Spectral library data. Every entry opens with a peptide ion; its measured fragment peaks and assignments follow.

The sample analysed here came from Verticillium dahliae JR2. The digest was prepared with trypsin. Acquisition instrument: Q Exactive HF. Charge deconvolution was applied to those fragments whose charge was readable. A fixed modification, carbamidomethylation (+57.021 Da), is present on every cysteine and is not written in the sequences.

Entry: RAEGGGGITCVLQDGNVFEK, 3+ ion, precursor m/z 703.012
(147.11 m/z, 0.15) (y1),(153.07 m/z, 0.08),(169.10 m/z, 0.03),(172.07 m/z, 0.03) (int GN),(185.16 m/z, 0.07),(200.14 m/z, 0.03),(201.12 m/z, 0.09),(215.14 m/z, 0.07) (int IT),(226.12 m/z, 0.03),(232.11 m/z, 0.14) (int CV-CO)
(240.13 m/z, 0.08),(242.15 m/z, 0.10) (int LQ),(244.09 m/z, 0.06) (int QD),(249.12 m/z, 0.03),(258.15 m/z, 0.17) (y2-H2O),(260.11 m/z, 0.09) (int CV),(262.09 m/z, 0.10) (int TC),(270.14 m/z, 0.07),(276.15 m/z, 0.16) (y2),(287.10 m/z, 0.11) (int DGN)
(335.69 m/z, 0.12),(349.68 m/z, 0.10) (b8^2),(357.18 m/z, 0.09) (int LQD),(358.17 m/z, 0.05),(361.15 m/z, 0.04) (int TCV),(373.19 m/z, 0.03) (int CVL),(386.17 m/z, 0.07) (int DGNV),(398.13 m/z, 0.06),(423.22 m/z, 0.51) (y3),(469.20 m/z, 0.05)
(497.20 m/z, 0.22),(522.29 m/z, 0.14) (y4),(528.25 m/z, 0.08) (b6),(557.28 m/z, 0.08) (a7),(582.28 m/z, 0.03),(585.27 m/z, 1.00) (b7),(670.36 m/z, 0.43) (a8),(693.36 m/z, 0.63) (y6),(698.36 m/z, 0.80) (b8),(755.38 m/z, 0.12)
(771.41 m/z, 0.15) (a9),(781.40 m/z, 0.63) (b9-H2O),(790.34 m/z, 0.04),(799.40 m/z, 0.61) (b9),(808.38 m/z, 0.70) (y7),(850.42 m/z, 0.29),(868.43 m/z, 0.70),(918.44 m/z, 0.11) (y8-H2O),(919.42 m/z, 0.69) (y8-NH3),(931.44 m/z, 0.25) (y18-H2O^2)
(936.44 m/z, 0.58) (y8),(959.44 m/z, 0.73) (b10),(1014.48 m/z, 0.09),(1015.47 m/z, 0.03),(1030.51 m/z, 0.65) (a11),(1032.50 m/z, 0.13) (y9-NH3),(1049.53 m/z, 0.69) (y9),(1051.51 m/z, 0.03),(1058.51 m/z, 0.73) (b11),(1143.59 m/z, 0.11) (a12)
(1148.59 m/z, 0.20) (y10),(1171.58 m/z, 0.26) (b12),(1177.65 m/z, 0.03),(1308.61 m/z, 0.10)
Chance of being right: 0.99

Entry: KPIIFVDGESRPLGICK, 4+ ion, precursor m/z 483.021
(133.04 m/z, 0.19) (imm. C(cam)),(136.08 m/z, 0.29),(143.12 m/z, 0.17),(147.11 m/z, 0.34) (y1),(159.09 m/z, 0.07),(166.06 m/z, 0.09),(171.11 m/z, 0.08),(175.12 m/z, 0.06),(183.15 m/z, 0.11),(200.14 m/z, 0.09)
(211.14 m/z, 0.19),(215.14 m/z, 0.06),(217.10 m/z, 0.06),(218.15 m/z, 0.18) (b4-NH3^2),(222.53 m/z, 0.08),(226.15 m/z, 0.07) (b2),(235.12 m/z, 0.47),(257.14 m/z, 0.06),(270.18 m/z, 0.06),(285.13 m/z, 0.29)
(289.13 m/z, 0.07) (y2-H2O),(290.12 m/z, 0.07) (y2-NH3),(299.17 m/z, 0.06),(307.15 m/z, 0.46) (y2),(321.23 m/z, 0.17) (b3-H2O),(324.23 m/z, 0.10) (int PII),(337.17 m/z, 0.07),(339.24 m/z, 0.21) (b3),(365.22 m/z, 0.09),(366.19 m/z, 0.05)
(386.22 m/z, 0.08),(452.25 m/z, 0.19),(452.32 m/z, 0.59) (b4),(471.29 m/z, 0.06) (int PIIF),(477.25 m/z, 0.08) (y4),(486.31 m/z, 0.08),(500.28 m/z, 0.06) (b9^2),(503.74 m/z, 0.21),(538.26 m/z, 0.06),(541.33 m/z, 0.25)
(550.80 m/z, 0.06),(558.80 m/z, 0.18) (y10^2),(563.28 m/z, 0.18),(571.40 m/z, 0.08) (a5),(580.31 m/z, 0.17),(595.32 m/z, 0.08),(597.33 m/z, 0.52),(599.39 m/z, 1.00) (b5),(616.31 m/z, 0.08) (y11^2),(640.32 m/z, 0.08)
(651.35 m/z, 0.09),(687.39 m/z, 0.11) (y6),(697.37 m/z, 0.06),(715.86 m/z, 0.05),(781.39 m/z, 0.07),(782.44 m/z, 0.07),(794.36 m/z, 0.09),(812.38 m/z, 0.09),(893.39 m/z, 0.48),(897.48 m/z, 0.28)
(925.48 m/z, 0.29),(929.52 m/z, 0.38),(1253.27 m/z, 0.06),(1336.69 m/z, 0.18)
Chance of being right: 0.99

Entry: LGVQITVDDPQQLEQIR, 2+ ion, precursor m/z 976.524
(157.10 m/z, 0.03) (int GV),(169.13 m/z, 0.05),(171.11 m/z, 0.03) (b2),(175.12 m/z, 0.06) (y1),(197.13 m/z, 0.09),(214.16 m/z, 0.06) (int QI-CO),(219.15 m/z, 0.02),(225.16 m/z, 0.03),(228.13 m/z, 0.11) (int VQ),(233.13 m/z, 0.10)
(242.15 m/z, 0.04) (int QI),(247.14 m/z, 0.02),(261.13 m/z, 0.30),(270.18 m/z, 0.08) (b3),(285.16 m/z, 0.12) (int GVQ),(287.21 m/z, 0.10),(296.20 m/z, 0.02),(325.19 m/z, 0.03),(326.17 m/z, 0.04),(344.20 m/z, 0.05)
(353.22 m/z, 0.05),(370.24 m/z, 0.03) (a4),(380.20 m/z, 0.02),(381.21 m/z, 0.03) (b4-NH3),(395.23 m/z, 0.03),(398.24 m/z, 0.24) (b4),(408.19 m/z, 0.35),(416.26 m/z, 0.06) (y3),(425.24 m/z, 0.06),(434.22 m/z, 0.04)
(452.29 m/z, 0.03),(466.30 m/z, 0.04),(479.27 m/z, 0.04),(481.28 m/z, 0.03),(483.33 m/z, 0.06) (a5),(496.28 m/z, 0.03),(505.26 m/z, 0.09),(507.27 m/z, 0.09),(511.32 m/z, 0.06) (b5),(545.31 m/z, 0.08) (y4)
(580.34 m/z, 0.02),(594.36 m/z, 0.04) (b6-H2O),(604.33 m/z, 0.06),(612.37 m/z, 0.02) (b6),(658.39 m/z, 0.07) (y5),(682.34 m/z, 0.02),(733.37 m/z, 0.06),(786.45 m/z, 0.04) (y6),(929.49 m/z, 0.32),(994.52 m/z, 0.03)
(1011.56 m/z, 1.00) (y8),(1040.53 m/z, 0.07),(1057.55 m/z, 0.03),(1126.58 m/z, 0.29) (y9),(1241.61 m/z, 0.43) (y10),(1244.62 m/z, 0.05),(1330.65 m/z, 0.22),(1340.68 m/z, 0.25) (y11),(1441.73 m/z, 0.73) (y12),(1444.73 m/z, 0.10)
(1542.80 m/z, 0.11),(1554.81 m/z, 0.23) (y13),(1690.88 m/z, 0.03),(1846.99 m/z, 0.03)
Chance of being right: 0.99